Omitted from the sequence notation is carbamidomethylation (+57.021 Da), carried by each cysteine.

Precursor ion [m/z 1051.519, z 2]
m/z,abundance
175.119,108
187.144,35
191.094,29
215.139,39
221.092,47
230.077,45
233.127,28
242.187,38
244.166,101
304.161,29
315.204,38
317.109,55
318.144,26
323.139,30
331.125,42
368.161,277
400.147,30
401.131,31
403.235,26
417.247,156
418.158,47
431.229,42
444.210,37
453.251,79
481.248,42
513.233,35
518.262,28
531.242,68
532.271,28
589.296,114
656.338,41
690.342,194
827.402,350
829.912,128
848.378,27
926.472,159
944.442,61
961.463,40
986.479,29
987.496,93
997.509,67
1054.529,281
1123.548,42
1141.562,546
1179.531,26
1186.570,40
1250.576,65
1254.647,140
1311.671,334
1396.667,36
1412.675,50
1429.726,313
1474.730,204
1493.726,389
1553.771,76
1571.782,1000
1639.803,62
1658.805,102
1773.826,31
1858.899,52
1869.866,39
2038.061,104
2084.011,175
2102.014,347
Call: ITNDSPYGLSGAVHTGDIER, probability 90%
Intensity explained: 71%
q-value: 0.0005
Protein's organism: Streptomyces rimosus
Fragment assignments: 175.119 y1, 187.144 a2, 215.139 b2, 221.092 YG internal, 230.077 ND internal, 304.161 y2, 317.109 NDS internal, 318.144 PYG internal, 331.125 TND internal, 417.247 y3, 418.158 TNDS internal, 431.229 PYGL internal, 444.210 b4, 513.233 b5-H2O, 518.262 PYGLS internal, 531.242 b5, 532.271 y4, 589.296 y5, 656.338 y13++, 690.342 y6, 827.402 y7, 829.912 y16++, 848.378 b8, 926.472 y8, 944.442 y18++, 961.463 b9, 997.509 y9, 1054.529 y10, 1123.548 y11-H2O, 1141.562 y11, 1254.647 y12, 1311.671 y13, 1412.675 b14, 1474.730 y14, 1553.771 y15-H2O, 1571.782 y15, 1658.805 y16, 1773.826 y17, 1869.866 y18-H2O, 2102.014 parent

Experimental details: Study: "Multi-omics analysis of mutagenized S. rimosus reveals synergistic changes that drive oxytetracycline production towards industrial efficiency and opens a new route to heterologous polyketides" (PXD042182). The sample comes from Streptomyces rimosus subsp. rimosus. Sample conditions: material: cells. Cleavage enzyme: trypsin. The instrument used was Q Exactive HF. Peaks come from MaxQuant's processed lists, in which most multiply charged fragments are given as 1+.